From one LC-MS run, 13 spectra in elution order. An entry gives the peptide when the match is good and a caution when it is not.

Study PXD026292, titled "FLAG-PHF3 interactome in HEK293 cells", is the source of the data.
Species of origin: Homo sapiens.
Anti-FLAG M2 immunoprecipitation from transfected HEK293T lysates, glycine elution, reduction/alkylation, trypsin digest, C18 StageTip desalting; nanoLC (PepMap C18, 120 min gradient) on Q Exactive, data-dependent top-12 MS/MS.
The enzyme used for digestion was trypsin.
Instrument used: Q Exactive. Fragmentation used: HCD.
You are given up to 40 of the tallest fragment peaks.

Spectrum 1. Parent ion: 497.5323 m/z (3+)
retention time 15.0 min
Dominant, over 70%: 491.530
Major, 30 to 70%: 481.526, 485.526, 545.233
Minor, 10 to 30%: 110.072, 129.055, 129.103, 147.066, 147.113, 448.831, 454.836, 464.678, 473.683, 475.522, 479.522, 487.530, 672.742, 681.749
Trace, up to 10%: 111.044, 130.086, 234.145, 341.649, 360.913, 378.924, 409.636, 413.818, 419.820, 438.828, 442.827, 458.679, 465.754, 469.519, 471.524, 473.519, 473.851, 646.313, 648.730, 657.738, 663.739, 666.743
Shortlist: {"REGSDHSSSFESK with a calcium ion in place of two protons (+37.947 Da) (unlocalised)": "weak, 40%"}
Matched peaks:
imm(H): 110.072
y1-H2O: 129.103
y1-NH3: 130.086
y1: 147.113
y2: 234.145
b6++: 341.649
y8-H2O++: 464.678
y8++: 473.683
precursor-H2O+++: 491.530
b5: 545.233
b12-H2O++: 663.739
b12++: 672.742

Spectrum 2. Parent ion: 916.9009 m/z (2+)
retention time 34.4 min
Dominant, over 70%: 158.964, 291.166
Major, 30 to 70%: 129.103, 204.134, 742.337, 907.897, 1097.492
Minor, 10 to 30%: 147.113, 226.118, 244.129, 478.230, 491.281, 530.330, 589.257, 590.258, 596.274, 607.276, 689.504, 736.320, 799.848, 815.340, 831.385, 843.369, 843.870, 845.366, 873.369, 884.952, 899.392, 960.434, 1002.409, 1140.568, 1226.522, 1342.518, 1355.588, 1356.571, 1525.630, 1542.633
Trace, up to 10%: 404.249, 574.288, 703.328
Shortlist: {"FSDKEEHEQN(-nh3)DSISGK": "moderate, 70%"}
Matched peaks:
y1-H2O: 129.103
y1: 147.113
y2: 204.134
internal DK: 244.129
y3: 291.166
y4: 404.249
b4: 478.230
y5: 491.281
b5-H2O: 589.257
b5: 607.276
y7: 703.328
b6: 736.320
y13++: 742.337
y14++: 799.848
b14++: 815.340
y8: 831.385
y15++: 843.369
y15++ isotope: 843.870
b7: 873.369
precursor-H2O++: 907.897
y9: 960.434
b8: 1002.409
y10: 1097.492
y11: 1226.522
b11: 1342.518
y12: 1355.588
b13-NH3: 1525.630
b13: 1542.633

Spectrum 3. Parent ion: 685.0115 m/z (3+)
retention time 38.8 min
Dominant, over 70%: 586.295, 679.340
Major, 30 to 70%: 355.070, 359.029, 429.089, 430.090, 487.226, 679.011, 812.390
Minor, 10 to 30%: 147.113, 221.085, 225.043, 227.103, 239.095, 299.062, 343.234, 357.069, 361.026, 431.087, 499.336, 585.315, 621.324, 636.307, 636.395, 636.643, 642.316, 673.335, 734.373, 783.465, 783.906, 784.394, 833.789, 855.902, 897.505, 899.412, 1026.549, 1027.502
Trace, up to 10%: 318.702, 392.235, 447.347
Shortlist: {"RNTDVPESQQ(deam)NFHRPVK": "moderate, 70%", "RNTDVPESQQN(deam)FHRPVK": "very weak, 25%"}
Matched peaks (first sequence):
y1: 147.113
internal PE: 227.103
y5++: 318.702
y3: 343.234
y6++: 392.235
b4: 487.226
y4: 499.336
b5: 586.295
y10++: 621.324
y5: 636.395
precursor-H2O+++: 679.011
precursor-NH3+++: 679.340
y12++: 734.373
y6: 783.465
y13++: 783.906
a7: 784.394
b7: 812.390
b14++: 855.902
y7: 897.505
y8: 1026.549

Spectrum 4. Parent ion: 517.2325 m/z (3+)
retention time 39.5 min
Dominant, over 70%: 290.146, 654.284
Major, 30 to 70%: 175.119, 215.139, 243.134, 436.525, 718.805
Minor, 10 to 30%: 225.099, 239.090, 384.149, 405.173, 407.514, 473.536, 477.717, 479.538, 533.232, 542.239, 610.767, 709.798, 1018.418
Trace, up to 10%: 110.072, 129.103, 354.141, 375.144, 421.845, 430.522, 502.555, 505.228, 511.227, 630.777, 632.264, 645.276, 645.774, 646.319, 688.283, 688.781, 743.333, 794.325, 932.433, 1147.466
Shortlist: {"IESHETANLQDDR with a sodium ion in place of a proton (+21.982 Da) (unlocalised)": "strong, 90%"}
Matched peaks:
imm(H): 110.072
y1: 175.119
a2: 215.139
internal SH: 225.099
b2: 243.134
y2: 290.146
internal ESH: 354.141
y3: 405.173
y10+++: 407.514
y11+++: 436.525
y12+++: 479.538
precursor-H2O+++: 511.227
y4: 533.232
y9++: 542.239
y10++: 610.767
b11++: 630.777
y11-H2O++: 645.276
y11-NH3++: 645.774
y5: 646.319
y11++: 654.284
y12-H2O++: 709.798
y12++: 718.805
y6-NH3: 743.333

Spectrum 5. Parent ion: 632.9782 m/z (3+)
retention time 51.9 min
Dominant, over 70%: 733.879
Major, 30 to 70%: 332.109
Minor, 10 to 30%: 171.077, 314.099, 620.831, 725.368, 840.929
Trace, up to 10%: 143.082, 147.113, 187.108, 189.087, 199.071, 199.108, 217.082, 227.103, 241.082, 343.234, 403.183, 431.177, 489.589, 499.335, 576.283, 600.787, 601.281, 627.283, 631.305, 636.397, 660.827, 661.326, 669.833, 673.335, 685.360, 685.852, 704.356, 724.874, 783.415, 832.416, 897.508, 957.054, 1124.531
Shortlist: {"N(deam)TDVPESQQNFHRPVK": "very strong, 98%"}
Formula: C81H125N25O28 | Theoretical neutral mass: 1895.9126 Da | Mass error: +0.1 ppm | Bonds covered: 10 of 15 | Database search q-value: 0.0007
Matched peaks:
y1: 147.113
a2: 189.087
b2-H2O: 199.071
internal PE-CO: 199.108
b2: 217.082
internal PE: 227.103
b3-H2O: 314.099
b3: 332.109
y3: 343.234
a4: 403.183
b4: 431.177
y4: 499.335
y10++: 620.831
y5: 636.397
y11++: 685.360
y12-H2O++: 724.874
y12-NH3++: 725.368
y12++: 733.879
y13++: 783.415
y14-NH3++: 832.416
y14++: 840.929
y7: 897.508

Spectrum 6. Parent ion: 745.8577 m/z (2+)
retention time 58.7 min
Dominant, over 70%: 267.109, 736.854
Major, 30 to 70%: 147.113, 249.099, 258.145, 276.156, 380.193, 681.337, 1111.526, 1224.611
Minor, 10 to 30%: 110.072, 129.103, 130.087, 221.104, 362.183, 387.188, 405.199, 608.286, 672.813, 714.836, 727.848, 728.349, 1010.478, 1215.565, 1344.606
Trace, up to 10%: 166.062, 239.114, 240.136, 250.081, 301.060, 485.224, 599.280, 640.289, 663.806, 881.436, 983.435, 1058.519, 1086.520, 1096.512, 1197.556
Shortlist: unassigned

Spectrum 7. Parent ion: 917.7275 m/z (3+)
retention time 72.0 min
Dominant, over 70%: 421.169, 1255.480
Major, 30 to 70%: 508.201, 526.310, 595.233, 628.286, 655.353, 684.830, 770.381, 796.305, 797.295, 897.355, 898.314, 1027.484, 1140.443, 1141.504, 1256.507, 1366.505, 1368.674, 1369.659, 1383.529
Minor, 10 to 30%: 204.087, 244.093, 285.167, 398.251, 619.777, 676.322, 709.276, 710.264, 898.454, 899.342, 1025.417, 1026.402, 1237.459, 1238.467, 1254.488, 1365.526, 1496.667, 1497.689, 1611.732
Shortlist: {"RQLQEDQENNLQDN(deam)QTSNSSPC(mmts)R": "moderate, 65%", "RQLQEDQENNLQDNQ(deam)TSNSSPC(mmts)R": "very weak, 30%"}
Matched peaks (first sequence):
internal DQ: 244.093
b2: 285.167
b3: 398.251
y3: 421.169
y4: 508.201
b4: 526.310
y5: 595.233
b10-NH3++: 619.777
b10++: 628.286
b5: 655.353
b11-NH3++: 676.322
b11++: 684.830
y6: 709.276
b6: 770.381
y7: 796.305
y8: 897.355
y9: 1025.417
b8: 1027.484
y10: 1140.443
y11-H2O: 1237.459
y11: 1255.480
y12-H2O: 1365.526
y12-NH3: 1366.505
y12: 1383.529
b13: 1611.732

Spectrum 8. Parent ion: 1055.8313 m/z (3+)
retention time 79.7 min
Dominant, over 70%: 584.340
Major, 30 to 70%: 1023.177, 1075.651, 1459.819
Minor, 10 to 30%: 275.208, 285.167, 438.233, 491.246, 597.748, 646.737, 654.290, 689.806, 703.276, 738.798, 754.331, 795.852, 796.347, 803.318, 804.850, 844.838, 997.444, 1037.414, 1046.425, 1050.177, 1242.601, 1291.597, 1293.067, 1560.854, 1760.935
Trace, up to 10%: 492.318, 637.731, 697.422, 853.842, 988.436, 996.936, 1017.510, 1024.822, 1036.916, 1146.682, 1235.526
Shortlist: {"RQHS(ph)AC(mmts)ASTSHIAETPESAPPIALPPDKK": "weak, 45%", "RQHSAC(mmts)AS(ph)TSHIAETPESAPPIALPPDKK": "very weak, 20%", "RQHSAC(mmts)ASTS(ph)HIAETPESAPPIALPPDKK": "very weak, 15%"}
Matched peaks (first sequence):
y2: 275.208
b2: 285.167
internal PPDK: 438.233
b4-H3PO4: 491.246
internal PPIAL: 492.318
y5: 584.340
b11-H3PO4++: 597.748
b11-H2O++: 637.731
b11++: 646.737
b12-H3PO4++: 654.290
b13-H3PO4++: 689.806
y6: 697.422
b12++: 703.276
b13++: 738.798
b14-H3PO4++: 754.331
b14++: 803.318
b15-H3PO4++: 804.850
b15-H2O++: 844.838
b15++: 853.842
b19-H3PO4++: 996.936
b19-H3PO4++ isotope: 997.444
precursor-H3PO4+++: 1023.177
b19-H2O++: 1036.916
b19-NH3++: 1037.414
y10: 1075.651
y11: 1146.682
b24-H3PO4++: 1242.601
y14: 1459.819
y15: 1560.854
y17: 1760.935

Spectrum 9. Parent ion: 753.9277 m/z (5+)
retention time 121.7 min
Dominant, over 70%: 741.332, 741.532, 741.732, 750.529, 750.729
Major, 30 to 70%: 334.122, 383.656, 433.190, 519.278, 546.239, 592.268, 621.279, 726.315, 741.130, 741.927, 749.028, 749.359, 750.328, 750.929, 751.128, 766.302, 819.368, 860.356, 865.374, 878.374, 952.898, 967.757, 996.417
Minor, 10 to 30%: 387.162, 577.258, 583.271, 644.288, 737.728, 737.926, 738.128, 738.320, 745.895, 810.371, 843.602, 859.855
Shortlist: {"NSGQIEVVPEVSVSSSHSSVSSC(mmts)LEM(ox)KDEDGLDSK + a calcium ion in place of two protons (+37.947 Da) (site open)": "weak, 40%"}
Matched peaks:
b4: 387.162
y5: 519.278
y10++: 577.258
precursor-CH4SO^5: 741.130
precursor-CH4SO^5 isotope: 741.332
precursor-CH4SO^5 2nd isotope: 741.532
precursor-CH4SO^5 3rd isotope: 741.732
precursor-H2O^5: 750.328
precursor-NH3^5: 750.529
precursor-NH3^5 isotope: 750.729
precursor-NH3^5 2nd isotope: 750.929
precursor-NH3^5 3rd isotope: 751.128
b7: 766.302
y15++: 859.855
y8-H2O: 860.356
b8: 865.374
y8: 878.374
y17++: 952.898
y27+++: 967.757
y18++: 996.417

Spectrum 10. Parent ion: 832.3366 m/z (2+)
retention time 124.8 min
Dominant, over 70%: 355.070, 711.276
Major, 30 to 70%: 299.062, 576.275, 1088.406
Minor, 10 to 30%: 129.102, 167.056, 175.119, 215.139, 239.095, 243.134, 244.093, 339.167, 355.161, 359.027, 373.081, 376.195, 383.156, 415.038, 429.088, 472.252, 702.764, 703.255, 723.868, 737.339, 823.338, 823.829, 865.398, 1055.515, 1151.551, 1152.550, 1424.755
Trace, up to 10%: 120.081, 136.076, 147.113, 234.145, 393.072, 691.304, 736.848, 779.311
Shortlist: {"IEPLGYC(mmts)EDAESNR and a sodium ion in place of a proton (+21.982 Da), position not fixed by the fragments": "weak, 40%"}
Matched peaks:
imm(Y): 136.076
y1: 175.119
a2: 215.139
b2: 243.134
y3: 376.195
y5: 576.275
y6: 691.304
y12-NH3++: 702.764
y12++: 711.276
precursor-H2O++: 823.338
precursor-NH3++: 823.829
b9: 1088.406

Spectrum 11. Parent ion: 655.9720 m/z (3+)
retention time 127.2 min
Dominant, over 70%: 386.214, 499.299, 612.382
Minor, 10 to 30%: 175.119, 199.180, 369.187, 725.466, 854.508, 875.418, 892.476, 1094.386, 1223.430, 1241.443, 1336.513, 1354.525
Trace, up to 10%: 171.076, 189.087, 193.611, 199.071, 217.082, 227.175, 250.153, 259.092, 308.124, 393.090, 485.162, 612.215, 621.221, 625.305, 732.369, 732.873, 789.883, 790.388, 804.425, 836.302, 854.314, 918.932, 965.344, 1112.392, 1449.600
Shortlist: {"ESGNDTIDEEELILPNR, carrying a sodium ion in place of a proton (+21.982 Da) at an undetermined site": "strong, 90%"}
Matched peaks:
y1: 175.119
a2: 189.087
y3++: 193.611
b2-H2O: 199.071
internal LI-CO: 199.180
b2: 217.082
internal LI: 227.175
y4++: 250.153
internal EE: 259.092
y3-NH3: 369.187
y3: 386.214
b5-H2O: 485.162
y4: 499.299
y5: 612.382
y10++: 625.305
y6: 725.466
y12++: 732.369
y12++ isotope: 732.873
y13++: 789.883
y13++ isotope: 790.388
y7: 854.508
y15++: 875.418
y16++: 918.932
b9-H2O: 965.344
b10-H2O: 1094.386
b10: 1112.392
b11-H2O: 1223.430
b11: 1241.443
b12-H2O: 1336.513
b12: 1354.525
b13-H2O: 1449.600

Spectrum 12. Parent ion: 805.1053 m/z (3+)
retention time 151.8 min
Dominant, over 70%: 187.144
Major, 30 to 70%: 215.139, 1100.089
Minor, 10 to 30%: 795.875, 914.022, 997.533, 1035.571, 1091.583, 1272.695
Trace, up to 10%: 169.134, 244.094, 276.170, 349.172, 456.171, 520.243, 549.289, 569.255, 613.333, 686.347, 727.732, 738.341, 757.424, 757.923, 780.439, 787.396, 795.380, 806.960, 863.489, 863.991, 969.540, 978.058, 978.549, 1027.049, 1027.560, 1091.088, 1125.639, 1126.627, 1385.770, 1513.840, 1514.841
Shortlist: {"TLQ(deam)DQTLVQIFKPLTHSLSDK": "strong, 90%", "TLQDQ(deam)TLVQIFKPLTHSLSDK": "very weak, 10%"}
Formula: C108H177N27O35 | Theoretical neutral mass: 2412.2900 Da | Mass error: +1.7 ppm | Bonds covered: 15 of 20 | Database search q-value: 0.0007
Matched peaks (first sequence):
a2: 187.144
b2: 215.139
internal DQ: 244.094
internal FK: 276.170
y3: 349.172
y5: 549.289
b5-H2O: 569.255
y6: 686.347
b13++: 757.424
b13++ isotope: 757.923
y7: 787.396
y14++: 806.960
y15++: 863.489
y15++ isotope: 863.991
y16++: 914.022
y17-NH3++: 969.540
y17++: 978.058
y9: 997.533
y18-NH3++: 1027.049
y18++: 1035.571
y19-H2O++: 1091.088
y19-NH3++: 1091.583
y19++: 1100.089
y10: 1125.639
y11: 1272.695
y12: 1385.770
b13: 1513.840
b13 isotope: 1514.841

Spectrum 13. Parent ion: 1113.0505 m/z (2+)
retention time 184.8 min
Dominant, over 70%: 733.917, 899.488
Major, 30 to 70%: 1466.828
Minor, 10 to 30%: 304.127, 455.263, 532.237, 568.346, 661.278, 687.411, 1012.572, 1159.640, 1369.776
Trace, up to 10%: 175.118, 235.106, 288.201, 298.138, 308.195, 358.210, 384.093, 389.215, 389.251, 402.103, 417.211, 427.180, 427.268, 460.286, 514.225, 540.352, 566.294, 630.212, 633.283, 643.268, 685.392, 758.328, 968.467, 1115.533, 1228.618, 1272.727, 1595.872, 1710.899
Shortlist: {"SFS(ph)LDEPPLFIPDNIATIR": "moderate, 80%", "S(ph)FSLDEPPLFIPDNIATIR": "very weak, 15%"}
Matched peaks (first sequence):
y1: 175.118
b2: 235.106
y2: 288.201
b3-H3PO4: 304.127
internal PPL: 308.195
internal PLF: 358.210
b3-H2O: 384.093
y3: 389.251
b3: 402.103
b4-H3PO4: 417.211
internal PPLF: 455.263
y4: 460.286
b5-H3PO4: 532.237
internal PPLFI: 568.346
b5: 630.212
b6-H3PO4: 661.278
y12++: 685.392
y6: 687.411
y13++: 733.917
b7-H3PO4: 758.328
y8: 899.488
b9-H3PO4: 968.467
y9: 1012.572
b10-H3PO4: 1115.533
y10: 1159.640
b11-H3PO4: 1228.618
y11: 1272.727
y12: 1369.776
y13: 1466.828
y14: 1595.872
y15: 1710.899